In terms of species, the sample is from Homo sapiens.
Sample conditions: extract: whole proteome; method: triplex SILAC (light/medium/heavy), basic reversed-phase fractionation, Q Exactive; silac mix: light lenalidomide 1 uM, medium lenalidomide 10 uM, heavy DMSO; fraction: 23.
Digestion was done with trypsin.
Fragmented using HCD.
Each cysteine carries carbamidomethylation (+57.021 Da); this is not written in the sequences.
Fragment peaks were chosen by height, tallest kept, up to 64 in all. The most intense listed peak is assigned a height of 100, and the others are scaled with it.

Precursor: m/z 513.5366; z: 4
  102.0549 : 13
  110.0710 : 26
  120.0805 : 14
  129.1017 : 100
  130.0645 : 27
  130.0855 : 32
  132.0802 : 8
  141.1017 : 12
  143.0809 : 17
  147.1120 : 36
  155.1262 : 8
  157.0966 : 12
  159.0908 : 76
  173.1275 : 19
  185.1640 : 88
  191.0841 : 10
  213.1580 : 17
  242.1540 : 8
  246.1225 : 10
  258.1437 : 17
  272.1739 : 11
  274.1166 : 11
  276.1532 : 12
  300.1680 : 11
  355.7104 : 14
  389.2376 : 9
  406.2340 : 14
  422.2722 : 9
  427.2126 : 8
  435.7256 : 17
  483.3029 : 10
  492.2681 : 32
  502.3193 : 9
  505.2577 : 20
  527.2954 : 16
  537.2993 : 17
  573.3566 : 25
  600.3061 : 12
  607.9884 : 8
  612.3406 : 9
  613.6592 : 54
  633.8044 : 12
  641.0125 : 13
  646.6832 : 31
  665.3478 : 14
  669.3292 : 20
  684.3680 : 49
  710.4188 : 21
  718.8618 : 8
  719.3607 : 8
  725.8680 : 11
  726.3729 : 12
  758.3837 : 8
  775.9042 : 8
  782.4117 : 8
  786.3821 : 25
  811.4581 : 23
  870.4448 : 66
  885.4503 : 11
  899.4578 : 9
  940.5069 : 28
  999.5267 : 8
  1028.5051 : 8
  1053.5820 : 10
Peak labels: y1 +K = 147.1120 | y2 +E = 276.1532 | y3 +L = 389.2376 | y4 +L = 502.3193 | y5 +A = 573.3566 | y6 +H = 710.4188 | y6++ = 355.7104 | y7 +T = 811.4581 | y7++ = 406.2340 | y8 +E = 940.5069 | y9 +L = 1053.5820 | y9++ = 527.2954 | y15+++ = 613.6592 | y16+++ +V = 646.6832 | b2 +LV = 213.1580 | b4 +NR = 483.3029 | b4++ = 242.1540 | y1-H2O = 129.1017 | y1-NH3 = 130.0855 | y2-H2O = 258.1437 | y12-H2O++ = 719.3607 | y13-H2O++ = 775.9042 | a2 = 185.1640 | int. SW-CO = 246.1225 | int. WL-CO = 272.1739 | int. SW = 274.1166 | int. WL = 300.1680 | imm. E = 102.0549 | imm. H = 110.0710 | imm. W = 159.0908
Best match: LVNRIESWLETHALLEK (99%)
Molecular formula: C93H151N25O27
Theoretical neutral mass: 2050.1211 Da
Mass error: -1.9 ppm
Share of listed intensity explained: 58%
Order not shown by the fragments: N3-R4, I5-W8